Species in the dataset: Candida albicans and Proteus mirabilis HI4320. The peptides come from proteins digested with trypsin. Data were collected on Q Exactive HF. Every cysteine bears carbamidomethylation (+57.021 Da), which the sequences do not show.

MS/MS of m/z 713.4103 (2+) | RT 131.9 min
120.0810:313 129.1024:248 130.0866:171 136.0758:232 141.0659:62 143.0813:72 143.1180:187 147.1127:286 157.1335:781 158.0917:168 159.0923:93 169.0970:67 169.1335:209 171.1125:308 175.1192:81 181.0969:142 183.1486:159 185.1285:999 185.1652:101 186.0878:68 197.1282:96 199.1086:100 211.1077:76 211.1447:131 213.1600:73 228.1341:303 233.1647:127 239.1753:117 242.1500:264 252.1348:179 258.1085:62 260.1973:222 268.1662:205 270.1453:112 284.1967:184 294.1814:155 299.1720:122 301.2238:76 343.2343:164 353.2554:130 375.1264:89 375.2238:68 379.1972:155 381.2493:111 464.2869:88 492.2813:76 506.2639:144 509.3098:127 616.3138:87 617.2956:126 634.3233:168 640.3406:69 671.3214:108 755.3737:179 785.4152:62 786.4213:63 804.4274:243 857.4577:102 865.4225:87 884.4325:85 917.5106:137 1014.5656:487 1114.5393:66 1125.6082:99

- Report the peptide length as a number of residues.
  Number of residues: 13.

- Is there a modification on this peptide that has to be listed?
  Negative.

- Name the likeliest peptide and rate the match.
  ALVQPLGIQMDLK - 99%

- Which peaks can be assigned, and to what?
  129.10 (y1-H2O); 130.09 (y1-NH3); 143.12 (internal LG-CO); 147.11 (y1); 157.13 (a2); 171.11 (internal LG); 183.15 (internal PL-CO); 185.13 (b2); 185.17 (internal LV-CO); 211.14 (internal PL); 213.16 (internal LV); 228.13 (internal VQ); 242.15 (internal IQ); 260.20 (y2); 268.17 (internal PLG); 284.20 (b3); 299.17 (internal GIQ); 375.22 (y3); 381.25 (internal PLGI); 492.28 (b5-NH3); 506.26 (y4); 509.31 (b5); 616.31 (y5-H2O); 617.30 (y5-NH3); 634.32 (y5); 786.42 (y7-H2O); 804.43 (y7); 917.51 (y8); 1014.57 (y9)

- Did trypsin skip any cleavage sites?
  None present.

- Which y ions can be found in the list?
  y1, y2, y3, y4, y5, y7, y8 and y9.